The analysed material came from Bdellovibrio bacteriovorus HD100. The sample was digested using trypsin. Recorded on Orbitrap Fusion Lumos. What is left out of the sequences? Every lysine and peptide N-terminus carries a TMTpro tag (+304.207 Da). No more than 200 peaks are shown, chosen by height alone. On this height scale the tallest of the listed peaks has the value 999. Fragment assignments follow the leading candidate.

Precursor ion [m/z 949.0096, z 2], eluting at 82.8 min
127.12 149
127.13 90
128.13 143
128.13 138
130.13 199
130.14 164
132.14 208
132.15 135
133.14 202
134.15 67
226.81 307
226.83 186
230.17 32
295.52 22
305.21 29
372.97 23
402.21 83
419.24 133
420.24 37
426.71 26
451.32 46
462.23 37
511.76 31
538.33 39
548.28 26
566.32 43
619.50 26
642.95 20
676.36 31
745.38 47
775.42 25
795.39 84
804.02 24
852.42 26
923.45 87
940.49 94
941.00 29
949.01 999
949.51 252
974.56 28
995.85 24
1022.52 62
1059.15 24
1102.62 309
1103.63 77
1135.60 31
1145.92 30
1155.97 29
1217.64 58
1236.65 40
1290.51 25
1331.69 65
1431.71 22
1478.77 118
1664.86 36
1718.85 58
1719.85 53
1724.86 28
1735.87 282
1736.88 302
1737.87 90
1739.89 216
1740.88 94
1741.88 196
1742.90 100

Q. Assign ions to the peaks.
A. 419.24 is y3, 548.28 is y4, 974.56 is y8, 1102.62 is y10, 1217.64 is y11, 1331.69 is y12, 566.32 is b2, 795.39 is b4, 852.42 is b5, 923.45 is b6, 1022.52 is b7, 1135.60 is b8, 1236.65 is b9, 1478.77 is b11, 402.21 is y3-17, 745.38 is y6-17, 538.33 is a2, 940.49 is prec-17^2+, 949.01 is prec^2+, 305.21 is intact tag, 127.12 is reporter, 127.13 is reporter, 128.13 is reporter, 128.13 is reporter, 130.13 is reporter, 130.14 is reporter, 132.14 is reporter, 132.15 is reporter, 133.14 is reporter, 134.15 is reporter, 420.24 is y3 M+1, 941.00 is prec-17^2+ M+1, 949.51 is prec^2+ M+1, 1103.63 is y10 M+1

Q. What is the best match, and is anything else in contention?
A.
* NFNDGAVLTIEPFR: 0.99

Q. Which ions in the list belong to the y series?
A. y3, y4, y8, y10, y11 and y12.